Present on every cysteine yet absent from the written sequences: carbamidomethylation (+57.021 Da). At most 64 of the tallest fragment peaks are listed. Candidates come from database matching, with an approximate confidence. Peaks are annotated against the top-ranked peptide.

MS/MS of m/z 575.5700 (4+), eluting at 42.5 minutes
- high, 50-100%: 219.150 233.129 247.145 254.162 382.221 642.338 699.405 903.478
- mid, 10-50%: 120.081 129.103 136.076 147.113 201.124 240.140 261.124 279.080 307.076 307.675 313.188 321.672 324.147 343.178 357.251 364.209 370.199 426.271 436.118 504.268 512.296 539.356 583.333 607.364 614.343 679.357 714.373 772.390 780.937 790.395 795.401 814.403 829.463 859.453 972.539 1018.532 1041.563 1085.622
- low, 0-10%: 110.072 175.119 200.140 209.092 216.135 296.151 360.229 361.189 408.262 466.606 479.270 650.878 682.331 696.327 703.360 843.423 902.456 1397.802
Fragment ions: 382.221 = b3, 642.338 = b5, 699.405 = y13^2, 254.162 = b2, 829.463 = y15^2, 240.140 = b4^2, 136.076 = Y immonium, 1085.622 = y10, 321.672 = b5^2, 614.343 = a5, 313.188 = internal PSK, 370.199 = b6^2, 607.364 = y11^2, 364.209 = b3-18, 780.937 = y14^2, 1397.802 = y13, 902.456 = b7, 479.270 = b4, 466.606 = y13^3, 650.878 = y12^2
ID: RPQPYPYPSKKLLSESAQPL
Chance of being right: 0.90
Molecular formula: C106H167N27O30
Monoisotopic mass: 2298.2372 Da
Neutral mass: 2298.251 Da
Residues whose order the peaks leave open: R1-P2, K11-L20

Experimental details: Organism of origin: Homo sapiens. Fragmentation by HCD.